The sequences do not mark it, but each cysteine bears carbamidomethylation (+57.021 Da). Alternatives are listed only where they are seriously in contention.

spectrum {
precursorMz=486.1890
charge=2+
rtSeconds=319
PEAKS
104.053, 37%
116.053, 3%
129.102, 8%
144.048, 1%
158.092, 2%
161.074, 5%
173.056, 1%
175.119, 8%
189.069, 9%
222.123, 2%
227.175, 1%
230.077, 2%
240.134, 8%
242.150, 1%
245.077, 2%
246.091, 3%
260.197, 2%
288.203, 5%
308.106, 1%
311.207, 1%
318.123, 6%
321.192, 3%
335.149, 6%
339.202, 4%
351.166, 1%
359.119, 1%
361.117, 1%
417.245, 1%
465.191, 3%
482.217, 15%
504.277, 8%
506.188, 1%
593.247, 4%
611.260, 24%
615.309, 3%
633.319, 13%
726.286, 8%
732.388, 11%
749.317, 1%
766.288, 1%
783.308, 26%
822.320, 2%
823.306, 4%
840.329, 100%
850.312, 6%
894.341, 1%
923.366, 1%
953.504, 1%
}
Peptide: MGGDEFCR [99%]
Mods: only the fixed ones
Share of listed intensity explained: 75%
Backbone bonds with an ion: 7 of 7
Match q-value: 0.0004
Neutral mass: 970.363 Da
Residues whose order the peaks leave open: none
Fragment matches: 175.119 = y1+, 335.149 = y2+, 482.217 = y3+, 611.260 = y4+, 726.286 = y5+, 783.308 = y6+, 840.329 = y7+, 189.069 = b2+, 246.091 = b3+, 361.117 = b4+, 158.092 = y1-NH3+, 318.123 = y2-NH3+, 465.191 = y3-NH3+, 593.247 = y4-H2O+, 766.288 = y6-NH3+, 822.320 = y7-H2O+, 823.306 = y7-NH3+, 161.074 = a2+, 173.056 = internal GD, 230.077 = internal GGD, 245.077 = internal DE, 308.106 = internal FC, 359.119 = internal GGDE, 104.053 = imm M

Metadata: Protein cleavage by trypsin. Spectra from Orbitrap Fusion Lumos.